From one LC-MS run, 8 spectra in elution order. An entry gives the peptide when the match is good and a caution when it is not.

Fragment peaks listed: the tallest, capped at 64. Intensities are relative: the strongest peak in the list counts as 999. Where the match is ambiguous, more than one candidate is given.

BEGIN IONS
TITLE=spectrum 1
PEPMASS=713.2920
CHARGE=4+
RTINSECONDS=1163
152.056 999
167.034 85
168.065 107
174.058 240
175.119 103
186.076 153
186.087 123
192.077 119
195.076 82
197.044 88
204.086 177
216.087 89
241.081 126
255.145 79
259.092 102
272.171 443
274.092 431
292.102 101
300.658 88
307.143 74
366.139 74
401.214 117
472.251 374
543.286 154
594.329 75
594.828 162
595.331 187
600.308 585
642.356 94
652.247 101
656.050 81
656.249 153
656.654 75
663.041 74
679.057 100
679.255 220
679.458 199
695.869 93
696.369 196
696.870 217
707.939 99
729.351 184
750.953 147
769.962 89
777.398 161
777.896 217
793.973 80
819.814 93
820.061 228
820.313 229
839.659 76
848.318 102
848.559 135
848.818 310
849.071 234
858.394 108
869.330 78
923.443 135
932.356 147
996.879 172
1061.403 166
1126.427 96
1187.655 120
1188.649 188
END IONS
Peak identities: 175.119 y1, 186.087 b2, 255.145 y2-NH3, 272.171 y2, 300.658 y6++, 401.214 y3, 472.251 y4, 543.286 y5, 600.308 y6, 707.939 b17+++, 729.351 y7, 750.953 b18+++, 769.962 b19+++, 858.394 y8, 932.356 b15++, 996.879 b16++, 1061.403 b17++
Ranked matches: {"GQC[Carbamidomethyl]EDKDEEEKEEQEEEEGAAEPR": "90%"}
Chemical formula: C111H172N32O54S | Theoretical neutral mass: 2849.1417 Da | Bonds covered: 10 of 23 | Order taken from the database: G1-Q2, C3-E15

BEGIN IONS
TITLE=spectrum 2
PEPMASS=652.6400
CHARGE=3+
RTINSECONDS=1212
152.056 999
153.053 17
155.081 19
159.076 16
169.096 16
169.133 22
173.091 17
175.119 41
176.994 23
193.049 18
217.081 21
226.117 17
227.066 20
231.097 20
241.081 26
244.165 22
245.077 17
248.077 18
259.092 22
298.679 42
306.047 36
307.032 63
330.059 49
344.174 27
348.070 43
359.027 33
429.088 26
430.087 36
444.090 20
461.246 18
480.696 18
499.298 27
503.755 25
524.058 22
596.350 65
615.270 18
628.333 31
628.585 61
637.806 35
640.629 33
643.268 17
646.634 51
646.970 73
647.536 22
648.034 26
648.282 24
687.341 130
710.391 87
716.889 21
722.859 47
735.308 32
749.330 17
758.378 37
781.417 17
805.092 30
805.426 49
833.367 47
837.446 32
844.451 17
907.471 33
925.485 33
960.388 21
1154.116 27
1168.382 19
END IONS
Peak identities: 175.119 y1, 298.679 y6++, 499.298 y5, 596.350 y6, 615.270 b6, 646.634 precursor-H2O+++, 646.970 precursor-NH3+++, 710.391 y8, 907.471 y11-H2O, 925.485 y11, 960.388 b9
Ranked matches: {"QAASQESEEAGGTGGPPAGVR": "90%"}
Chemical formula: C78H126N26O33 | Theoretical neutral mass: 1954.8981 Da | Bonds covered: 7 of 20 | Order taken from the database: Q1-E6, S7-E9, G11-T13, P17-V20

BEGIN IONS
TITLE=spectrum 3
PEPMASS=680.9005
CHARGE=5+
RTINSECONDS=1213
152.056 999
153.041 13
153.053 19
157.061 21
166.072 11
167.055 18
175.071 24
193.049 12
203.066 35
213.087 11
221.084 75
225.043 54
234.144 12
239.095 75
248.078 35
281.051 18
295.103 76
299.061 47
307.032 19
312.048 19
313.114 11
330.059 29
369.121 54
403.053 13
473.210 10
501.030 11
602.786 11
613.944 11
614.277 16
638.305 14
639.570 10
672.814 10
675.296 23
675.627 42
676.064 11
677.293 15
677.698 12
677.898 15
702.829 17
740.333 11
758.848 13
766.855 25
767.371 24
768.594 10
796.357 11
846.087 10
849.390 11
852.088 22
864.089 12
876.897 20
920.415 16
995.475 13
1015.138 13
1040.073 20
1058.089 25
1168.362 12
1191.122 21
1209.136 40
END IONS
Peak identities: 175.071 a2, 203.066 b2, 313.114 b3-H2O, 677.293 precursor-H2O^5, 767.371 y7, 920.415 y17-H2O++, 995.475 y9
Ranked matches: {"SDQEEAEGPRAEEDKPDGQAHEPMPDSHVGR": "60%"}

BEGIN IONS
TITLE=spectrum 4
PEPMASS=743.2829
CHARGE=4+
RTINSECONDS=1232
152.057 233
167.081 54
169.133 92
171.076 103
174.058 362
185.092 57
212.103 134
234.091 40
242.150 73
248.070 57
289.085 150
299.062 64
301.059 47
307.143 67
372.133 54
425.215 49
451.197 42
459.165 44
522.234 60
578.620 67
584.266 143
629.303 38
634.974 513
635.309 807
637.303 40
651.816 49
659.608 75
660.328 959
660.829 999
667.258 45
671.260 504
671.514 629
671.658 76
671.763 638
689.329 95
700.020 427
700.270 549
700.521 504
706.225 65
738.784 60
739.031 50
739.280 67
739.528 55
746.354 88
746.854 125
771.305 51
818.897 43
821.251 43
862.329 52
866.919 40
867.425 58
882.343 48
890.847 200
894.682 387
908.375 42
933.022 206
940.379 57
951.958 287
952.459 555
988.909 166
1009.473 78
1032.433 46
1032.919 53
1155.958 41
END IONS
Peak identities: 174.058 b1, 289.085 b2, 307.143 y2, 671.260 y23++++, 671.514 y23++++ iso1, 671.763 y23++++ iso2, 700.020 y24++++, 700.270 y24++++ iso1, 700.521 y24++++ iso2, 738.784 precursor-H2O++++, 739.031 precursor-NH3++++, 739.280 precursor-NH3++++ iso1, 739.528 precursor-NH3++++ iso2, 862.329 y22+++, 894.682 y23+++, 933.022 y24+++, 1032.433 y18++, 1155.958 y20++
Ranked matches: {"[Acetyl]-MDPNC[Carbamidomethyl]SC[Carbamidomethyl]AAGVSC[Carbamidomethyl]TC[Carbamidomethyl]ASSC[Carbamidomethyl]KC[Carbamidomethyl]KEC[Carbamidomethyl]K": "90%"}
Chemical formula: C110H184N36O44S8 | Theoretical neutral mass: 2969.1033 Da | Bonds covered: 6 of 24 | Order taken from the database: N4-C5, S6-C7, A8-E23, C24-K25

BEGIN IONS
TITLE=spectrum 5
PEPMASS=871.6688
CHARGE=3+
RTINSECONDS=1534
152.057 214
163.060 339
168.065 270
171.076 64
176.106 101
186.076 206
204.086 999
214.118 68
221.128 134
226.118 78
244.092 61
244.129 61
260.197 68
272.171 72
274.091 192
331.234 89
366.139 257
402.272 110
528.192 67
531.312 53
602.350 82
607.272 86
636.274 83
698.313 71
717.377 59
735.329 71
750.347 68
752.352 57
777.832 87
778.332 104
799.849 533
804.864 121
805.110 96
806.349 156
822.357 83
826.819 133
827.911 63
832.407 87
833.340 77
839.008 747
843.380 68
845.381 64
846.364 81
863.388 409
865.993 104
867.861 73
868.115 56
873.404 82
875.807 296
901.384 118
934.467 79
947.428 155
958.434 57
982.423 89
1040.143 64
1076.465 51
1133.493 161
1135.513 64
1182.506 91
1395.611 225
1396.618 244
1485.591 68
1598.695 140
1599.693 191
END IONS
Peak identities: -
Ranked matches: unassigned

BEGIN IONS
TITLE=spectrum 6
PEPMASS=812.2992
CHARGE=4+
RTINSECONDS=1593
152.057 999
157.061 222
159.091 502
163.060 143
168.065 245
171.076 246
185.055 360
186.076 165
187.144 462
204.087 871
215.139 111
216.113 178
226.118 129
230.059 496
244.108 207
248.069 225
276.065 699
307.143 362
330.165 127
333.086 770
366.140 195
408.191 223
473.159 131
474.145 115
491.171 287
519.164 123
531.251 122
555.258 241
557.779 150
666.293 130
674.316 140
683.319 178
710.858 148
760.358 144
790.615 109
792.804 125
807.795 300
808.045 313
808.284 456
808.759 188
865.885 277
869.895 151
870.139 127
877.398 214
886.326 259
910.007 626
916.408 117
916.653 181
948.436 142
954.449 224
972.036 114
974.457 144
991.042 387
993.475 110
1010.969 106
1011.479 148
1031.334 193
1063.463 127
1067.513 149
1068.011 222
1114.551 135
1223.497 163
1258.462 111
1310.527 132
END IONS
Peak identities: 159.091 immonium W, 248.069 a2, 276.065 b2, 307.143 y2, 333.086 b3, 408.191 y3, 491.171 a4, 519.164 b4, 555.258 y4, 666.293 y5-NH3, 683.319 y5, 792.804 y13++, 807.795 precursor-H2O++++, 808.045 precursor-NH3++++, 877.398 y7, 886.326 y22+++, 910.007 y23+++, 948.436 y8, 972.036 y24+++, 991.042 y25+++, 1063.463 y9, 1223.497 y10, 1310.527 y11
Ranked matches: {"C[Carbamidomethyl]DGWADC[Carbamidomethyl]TDHSDELNC[Carbamidomethyl]SC[Carbamidomethyl]DAGHQFTC[Carbamidomethyl]K": "99%"}
Chemical formula: C127H184N40O51S5 | Theoretical neutral mass: 3245.1638 Da | Bonds covered: 14 of 26 | Order taken from the database: C1-D2, D6-L14, N15-C16, G21-H22, C26-K27

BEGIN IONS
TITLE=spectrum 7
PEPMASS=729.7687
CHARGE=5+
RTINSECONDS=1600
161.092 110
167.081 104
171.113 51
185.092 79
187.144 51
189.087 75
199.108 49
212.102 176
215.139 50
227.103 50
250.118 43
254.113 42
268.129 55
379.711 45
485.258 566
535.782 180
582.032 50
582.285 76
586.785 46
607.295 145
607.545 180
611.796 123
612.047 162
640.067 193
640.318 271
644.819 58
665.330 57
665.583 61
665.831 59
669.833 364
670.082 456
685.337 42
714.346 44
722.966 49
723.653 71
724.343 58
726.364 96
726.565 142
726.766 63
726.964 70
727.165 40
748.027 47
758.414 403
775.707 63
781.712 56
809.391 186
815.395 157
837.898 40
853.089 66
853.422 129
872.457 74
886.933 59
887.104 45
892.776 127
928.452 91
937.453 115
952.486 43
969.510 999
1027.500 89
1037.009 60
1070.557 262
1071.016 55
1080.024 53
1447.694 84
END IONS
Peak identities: -
Ranked matches: unknown

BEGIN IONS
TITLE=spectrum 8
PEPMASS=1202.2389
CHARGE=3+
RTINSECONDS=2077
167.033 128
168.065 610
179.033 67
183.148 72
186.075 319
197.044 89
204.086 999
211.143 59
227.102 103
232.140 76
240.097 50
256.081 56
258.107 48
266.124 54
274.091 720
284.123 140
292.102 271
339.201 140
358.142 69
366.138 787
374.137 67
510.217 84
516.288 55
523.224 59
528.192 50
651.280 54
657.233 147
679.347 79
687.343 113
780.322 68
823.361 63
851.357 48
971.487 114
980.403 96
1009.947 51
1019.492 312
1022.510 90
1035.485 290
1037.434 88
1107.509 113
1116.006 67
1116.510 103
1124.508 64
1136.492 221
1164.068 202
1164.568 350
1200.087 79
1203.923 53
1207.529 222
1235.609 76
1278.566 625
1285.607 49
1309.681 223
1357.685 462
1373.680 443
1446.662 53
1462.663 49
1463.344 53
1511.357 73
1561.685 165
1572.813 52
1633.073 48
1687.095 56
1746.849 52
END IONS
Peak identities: 232.140 y2, 240.097 int. AEG-H2O, 258.107 int. AEG, 266.124 b2, 284.123 int. PAD, 339.201 int. PLQ, 358.142 int. PEM, 510.217 int. PADPE, 516.288 y5, 523.224 b4, 651.280 b5, 687.343 y13++, 780.322 b6, 823.361 a7, 851.357 b7, 971.487 y10-CH4SO, 980.403 b8, 1022.510 y19++, 1035.485 y10, 1037.434 b9, 1107.509 b21-H2O++, 1116.510 b21++, 1136.492 b10, 1164.068 y22++, 1164.568 y22++ iso1, 1207.529 b11, 1278.566 b12, 1285.607 b24++, 1309.681 y13-CH4SO, 1373.680 y13, 1446.662 b14, 1561.685 b15
Ranked matches: {"HQQEQEAEGVAAPADPEMVTLPLQPSSTM[Oxidation]GQVGR": "75%", "HQQEQEAEGVAAPADPEM[Oxidation]VTLPLQPSSTMGQVGR": "10%"}
The site of the modification is ambiguous.

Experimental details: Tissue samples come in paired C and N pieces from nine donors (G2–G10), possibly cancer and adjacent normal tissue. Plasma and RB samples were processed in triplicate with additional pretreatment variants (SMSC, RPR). The protease used was trypsin. These are HCD spectra.